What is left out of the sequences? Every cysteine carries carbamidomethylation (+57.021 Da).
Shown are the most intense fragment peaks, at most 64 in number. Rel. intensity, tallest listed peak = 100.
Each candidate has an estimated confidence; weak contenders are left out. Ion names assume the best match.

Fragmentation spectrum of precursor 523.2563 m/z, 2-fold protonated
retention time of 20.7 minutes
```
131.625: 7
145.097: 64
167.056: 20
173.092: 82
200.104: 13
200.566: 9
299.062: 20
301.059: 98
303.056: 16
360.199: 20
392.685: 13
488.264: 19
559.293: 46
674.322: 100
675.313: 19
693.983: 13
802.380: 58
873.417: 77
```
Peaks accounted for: 360.199 = y3 | 559.293 = y5 | 674.322 = y6 | 802.380 = y7 | 873.417 = y8 | 173.092 = b2 | 392.685 = y7-H2O^2+ | 145.097 = a2 | 200.104 = internal AQ
ID: TAAQDAQGQR - 99%
PTMs: none
Chemical formula: C40H68N16O17
Monoisotopic mass: 1044.4948 Da
Share of listed intensity explained: 68%
From protein: Integral membrane protein GPR180 (GPR180, Q86V85)
Organism: Homo sapiens
Order not shown by the fragments: T1-A2, A6-Q7, G8-R10

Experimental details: The sample originates from Homo sapiens. The fragmentation method was HCD.